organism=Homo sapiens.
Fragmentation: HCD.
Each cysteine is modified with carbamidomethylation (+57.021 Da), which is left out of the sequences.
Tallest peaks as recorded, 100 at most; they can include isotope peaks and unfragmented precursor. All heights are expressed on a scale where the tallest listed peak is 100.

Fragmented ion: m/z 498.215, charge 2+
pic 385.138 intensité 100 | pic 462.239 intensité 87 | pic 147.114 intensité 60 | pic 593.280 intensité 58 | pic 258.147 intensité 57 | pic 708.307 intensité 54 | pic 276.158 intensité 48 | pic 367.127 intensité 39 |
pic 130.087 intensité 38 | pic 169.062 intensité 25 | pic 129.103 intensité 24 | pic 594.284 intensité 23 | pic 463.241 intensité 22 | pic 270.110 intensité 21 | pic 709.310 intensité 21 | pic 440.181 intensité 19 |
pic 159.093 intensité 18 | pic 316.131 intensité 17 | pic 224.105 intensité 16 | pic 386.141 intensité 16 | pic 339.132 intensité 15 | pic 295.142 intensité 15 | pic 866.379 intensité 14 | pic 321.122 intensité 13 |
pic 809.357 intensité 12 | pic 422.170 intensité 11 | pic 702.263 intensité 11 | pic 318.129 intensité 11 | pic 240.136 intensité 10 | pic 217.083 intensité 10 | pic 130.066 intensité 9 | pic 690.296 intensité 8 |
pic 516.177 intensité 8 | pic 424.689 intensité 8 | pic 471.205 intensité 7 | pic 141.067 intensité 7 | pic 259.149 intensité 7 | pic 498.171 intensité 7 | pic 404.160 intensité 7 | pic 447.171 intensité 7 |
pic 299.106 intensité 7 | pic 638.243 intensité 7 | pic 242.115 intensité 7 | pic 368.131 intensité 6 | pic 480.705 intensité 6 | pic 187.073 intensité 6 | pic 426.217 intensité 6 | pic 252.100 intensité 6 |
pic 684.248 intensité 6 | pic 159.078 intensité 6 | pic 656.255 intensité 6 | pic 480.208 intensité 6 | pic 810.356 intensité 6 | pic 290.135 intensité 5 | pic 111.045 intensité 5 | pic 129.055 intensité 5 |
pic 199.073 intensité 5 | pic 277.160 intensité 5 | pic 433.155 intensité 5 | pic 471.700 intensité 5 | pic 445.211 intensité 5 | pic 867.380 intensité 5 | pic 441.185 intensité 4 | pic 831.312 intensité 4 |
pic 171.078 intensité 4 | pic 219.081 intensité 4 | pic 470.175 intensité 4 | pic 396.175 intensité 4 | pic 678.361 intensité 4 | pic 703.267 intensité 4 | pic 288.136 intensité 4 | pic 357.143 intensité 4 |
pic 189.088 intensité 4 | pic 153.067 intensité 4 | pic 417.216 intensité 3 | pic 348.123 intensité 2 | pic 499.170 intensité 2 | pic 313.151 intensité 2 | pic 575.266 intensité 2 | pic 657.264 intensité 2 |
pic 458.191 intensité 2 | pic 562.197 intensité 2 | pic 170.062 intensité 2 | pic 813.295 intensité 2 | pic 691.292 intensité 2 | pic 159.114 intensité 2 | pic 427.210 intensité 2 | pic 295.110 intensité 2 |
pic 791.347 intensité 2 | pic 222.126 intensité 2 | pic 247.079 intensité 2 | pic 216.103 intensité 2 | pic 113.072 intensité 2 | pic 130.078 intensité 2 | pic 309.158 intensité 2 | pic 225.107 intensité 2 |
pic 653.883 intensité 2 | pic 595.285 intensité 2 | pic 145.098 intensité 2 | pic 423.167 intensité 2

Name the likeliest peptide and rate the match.
EGTDMWEK
Match probability: 99%
Not ruled out: -

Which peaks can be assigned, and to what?
129.10 is y1-18, 130.09 is y1-17, 147.11 is y1, 159.08 is a2, 159.09 is imm(W), 169.06 is b2-18, 187.07 is b2, 189.09 is int. TD-28, 199.07 is int. TD-18, 217.08 is int. TD, 258.15 is y2-18, 259.15 is y2-18 13C, 270.11 is b3-18, 276.16 is y2, 277.16 is y2 13C, 288.14 is y4-18^2+, 290.14 is int. MW-28, 316.13 is int. WE, 318.13 is int. MW, 348.12 is int. TDM, 385.14 is b4-18, 386.14 is b4-18 13C, 396.18 is y6-18^2+, 424.69 is y7-18^2+, 433.16 is int. DMW, 445.21 is y3-17, 447.17 is int. MWE, 462.24 is y3, 463.24 is y3 13C, 516.18 is b5-18, 562.20 is int. DMWE, 575.27 is y4-18, 593.28 is y4, 594.28 is y4 13C, 595.29 is y4 13C2, 690.30 is y5-18, 702.26 is b6-18, 703.27 is b6-18 13C, 708.31 is y5, 709.31 is y5 13C, 791.35 is y6-18, 809.36 is y6, 810.36 is y6 13C, 831.31 is b7-18, 866.38 is y7, 867.38 is y7 13C

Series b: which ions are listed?
b2.

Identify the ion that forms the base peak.
Assignment for m/z 385.138: b4-18, i.e. the first 4 residues (EGTD), charge 1+ after loss of water.

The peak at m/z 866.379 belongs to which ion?
That's y7 at m/z 866.379, in other words the last 7 residues (GTDMWEK), charge 1+.

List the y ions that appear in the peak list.
y1, y2, y3, y4, y5, y6 and y7.